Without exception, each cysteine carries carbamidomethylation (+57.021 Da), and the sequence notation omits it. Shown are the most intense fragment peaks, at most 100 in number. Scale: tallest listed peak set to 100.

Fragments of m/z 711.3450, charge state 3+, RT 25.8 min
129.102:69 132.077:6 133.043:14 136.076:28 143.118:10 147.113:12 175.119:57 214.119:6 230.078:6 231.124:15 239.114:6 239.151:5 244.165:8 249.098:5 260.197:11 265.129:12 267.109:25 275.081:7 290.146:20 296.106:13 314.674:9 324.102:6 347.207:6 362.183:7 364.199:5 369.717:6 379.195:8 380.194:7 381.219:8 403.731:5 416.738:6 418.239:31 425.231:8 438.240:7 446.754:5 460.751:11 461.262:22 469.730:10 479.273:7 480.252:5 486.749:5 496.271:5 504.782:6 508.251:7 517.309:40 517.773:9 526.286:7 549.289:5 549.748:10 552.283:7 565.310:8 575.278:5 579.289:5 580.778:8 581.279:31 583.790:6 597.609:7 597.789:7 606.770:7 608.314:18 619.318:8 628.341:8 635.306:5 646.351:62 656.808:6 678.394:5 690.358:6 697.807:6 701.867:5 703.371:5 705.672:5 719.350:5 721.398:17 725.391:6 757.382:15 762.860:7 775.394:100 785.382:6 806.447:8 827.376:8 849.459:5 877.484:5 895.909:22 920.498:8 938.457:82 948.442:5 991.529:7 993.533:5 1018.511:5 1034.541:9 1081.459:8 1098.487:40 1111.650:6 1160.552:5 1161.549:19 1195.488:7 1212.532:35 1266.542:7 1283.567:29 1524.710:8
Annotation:
y1 +R	175.119
y2 +D	290.146
y3 +K	418.239
y4 +V	517.309
y5 +E	646.351
y6 +E	775.394
y7 +Y	938.457
y7 2+	469.730
y8 +C	1098.487
y8 2+	549.748
y9 +N	1212.532
y9 2+	606.770
y10 +A	1283.567
y12 +LQ	1524.710
y12 2+	762.860
y13 2+ +E	827.376
y14 2+ +H	895.909
y14 3+	597.609
b2 +[Carbamyl]-GI	214.119
b4 +KH	479.273
b5 +E	608.314
b6 +L	721.398
b7 +Q	849.459
b7 2+	425.231
b8 +A	920.498
b8 2+	460.751
b9 +N	1034.541
b9 2+	517.773
b10 2+ +C	597.789
y5-H2O	628.341
y5-H2O 2+	314.674
y6-H2O	757.382
y6-H2O 2+	379.195
y8-NH3	1081.459
y10-NH3	1266.542
y11-NH3 2+	697.807
b4-H2O	461.262
parent-NH3 3+	705.672
int. HE-CO	239.114
int. HE-H2O	249.098
int. HE	267.109
int. NC	275.081
int. CY-CO	296.106
int. CY	324.102
int. HEL-H2O	362.183
int. HEL	380.194
int. HELQ	508.251
Imm-C(cam)	133.043
Imm-Y	136.076
Rank 1: [Carbamyl]-GIKHELQANCYEEVKDR - 0.99
Modified residues: carbamylation on the N-terminus
Molecular formula: C89H142N28O31S
Theoretical neutral mass: 2131.0117 Da
Precursor mass error: +0.7 ppm
Intensity explained: 67%
Bond coverage: 15 of 16
Organism: Homo sapiens
Precursor neutral mass: 2131.013 Da

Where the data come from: Derived from Homo sapiens. Sample details: clinical group: histologically normal; time: adult; material: natural killer cells; extract: basic reversed-phase peptide fractionation; method: basic reversed-phase fractionation, LTQ Orbitrap Elite; fraction: 17. The fragmentation method was HCD.